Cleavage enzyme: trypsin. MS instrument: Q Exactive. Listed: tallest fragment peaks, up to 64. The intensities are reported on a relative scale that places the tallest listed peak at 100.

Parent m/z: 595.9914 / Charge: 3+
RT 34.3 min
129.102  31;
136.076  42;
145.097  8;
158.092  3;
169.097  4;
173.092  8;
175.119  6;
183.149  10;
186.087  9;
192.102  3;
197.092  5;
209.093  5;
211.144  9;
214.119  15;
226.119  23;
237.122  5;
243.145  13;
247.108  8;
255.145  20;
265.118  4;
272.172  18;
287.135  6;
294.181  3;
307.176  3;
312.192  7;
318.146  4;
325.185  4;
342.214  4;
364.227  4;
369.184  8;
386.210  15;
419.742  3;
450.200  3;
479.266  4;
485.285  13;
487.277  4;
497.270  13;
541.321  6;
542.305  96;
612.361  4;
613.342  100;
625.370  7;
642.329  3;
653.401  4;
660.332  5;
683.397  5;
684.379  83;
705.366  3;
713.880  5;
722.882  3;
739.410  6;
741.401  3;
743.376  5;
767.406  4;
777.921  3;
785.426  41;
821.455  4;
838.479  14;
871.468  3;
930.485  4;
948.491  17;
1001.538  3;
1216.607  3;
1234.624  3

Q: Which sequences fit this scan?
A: VNKPLTGQYTAAGVNPR (firm, 99%)

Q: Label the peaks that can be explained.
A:
- 136.076: immonium Y
- 145.097: internal TA-CO
- 158.092: y1-NH3
- 173.092: internal TA
- 175.119: y1
- 183.149: internal PL-CO
- 186.087: internal GQ
- 197.092: b2-NH3
- 211.144: internal PL
- 214.119: b2
- 237.122: internal YT-CO
- 243.145: y4 2+
- 247.108: internal YT-H2O
- 255.145: y2-NH3
- 265.118: internal YT
- 272.172: y2
- 287.135: internal TGQ
- 294.181: internal PLT-H2O
- 307.176: y6 2+
- 312.192: internal PLT
- 325.185: b3-NH3
- 342.214: b3
- 369.184: y3-NH3
- 386.210: y3
- 419.742: b8 2+
- 450.200: internal TGQY
- 485.285: y4
- 497.270: internal PLTGQ
- 542.305: y5
- 613.342: y6
- 653.401: b6
- 660.332: internal PLTGQY
- 684.379: y7
- 713.880: y14-H2O 2+
- 722.882: y14 2+
- 777.921: y15-H2O 2+
- 785.426: y8
- 821.455: b8-NH3
- 838.479: b8
- 930.485: y9-H2O
- 948.491: y9
- 1001.538: b9
- 1216.607: y12-H2O
- 1234.624: y12

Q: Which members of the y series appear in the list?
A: y1, y2, y3, y4, y5, y6, y7, y8, y9, y12 and y14.

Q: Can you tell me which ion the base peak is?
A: The ion y6 gives the peak at m/z 613.342; it corresponds to the last 6 residues (AGVNPR), charge 1+.

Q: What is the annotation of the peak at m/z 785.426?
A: m/z 785.426 is labelled y8, which refers to the last 8 residues (TAAGVNPR), charge 1+.